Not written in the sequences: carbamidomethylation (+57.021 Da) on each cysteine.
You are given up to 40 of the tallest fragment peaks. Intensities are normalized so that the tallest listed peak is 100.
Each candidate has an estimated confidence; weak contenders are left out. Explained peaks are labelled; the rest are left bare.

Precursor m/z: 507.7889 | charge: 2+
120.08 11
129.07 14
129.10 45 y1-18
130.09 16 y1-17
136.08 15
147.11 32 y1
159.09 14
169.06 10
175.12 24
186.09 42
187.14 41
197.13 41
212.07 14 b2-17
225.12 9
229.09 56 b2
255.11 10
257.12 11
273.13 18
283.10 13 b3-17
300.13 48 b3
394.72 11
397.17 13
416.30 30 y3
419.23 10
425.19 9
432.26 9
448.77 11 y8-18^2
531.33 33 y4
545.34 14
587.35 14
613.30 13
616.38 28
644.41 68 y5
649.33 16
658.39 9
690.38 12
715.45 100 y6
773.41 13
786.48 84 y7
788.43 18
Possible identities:
- [Carbamyl]-GQAALDRLK (confidence 0.99)
Molecular formula: C42H75N15O14 | Precursor error: +1.4 ppm | Share of listed intensity explained: 55% | Cleavages seen: 6 of 8 | Protein's organism: Homo sapiens | Neutral mass: 1013.563 Da

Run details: Source species: Homo sapiens. Experimental condition: clinical group: histologically normal; time: fetal; material: heart; extract: basic reversed-phase peptide fractionation; method: basic reversed-phase fractionation, LTQ Orbitrap Elite; fraction: 11. Digestion: trypsin. How were the ions fragmented? By HCD.